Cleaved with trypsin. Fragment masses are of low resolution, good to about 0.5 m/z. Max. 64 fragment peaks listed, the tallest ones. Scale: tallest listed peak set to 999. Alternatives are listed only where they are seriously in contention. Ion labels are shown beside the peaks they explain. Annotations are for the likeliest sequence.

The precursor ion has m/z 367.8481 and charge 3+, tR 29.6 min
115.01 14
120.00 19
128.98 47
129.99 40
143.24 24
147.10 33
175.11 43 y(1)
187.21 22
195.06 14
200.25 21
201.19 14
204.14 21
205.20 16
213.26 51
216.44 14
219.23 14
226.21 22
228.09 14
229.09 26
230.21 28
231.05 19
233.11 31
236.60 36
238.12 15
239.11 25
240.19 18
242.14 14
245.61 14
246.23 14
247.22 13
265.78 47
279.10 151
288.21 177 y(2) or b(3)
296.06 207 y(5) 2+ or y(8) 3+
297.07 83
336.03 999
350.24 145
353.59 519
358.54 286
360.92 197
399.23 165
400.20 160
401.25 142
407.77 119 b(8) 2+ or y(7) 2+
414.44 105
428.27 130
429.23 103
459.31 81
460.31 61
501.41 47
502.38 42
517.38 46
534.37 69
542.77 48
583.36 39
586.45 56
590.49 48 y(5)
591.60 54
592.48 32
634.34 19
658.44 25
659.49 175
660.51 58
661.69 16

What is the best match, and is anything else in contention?
  ESAHSSNTLR [95%]

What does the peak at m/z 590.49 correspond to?
The peak at m/z 590.49 belongs to y(5), i.e. the last 5 residues (SNTLR), charge 1+.

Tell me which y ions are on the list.
y1 and y5.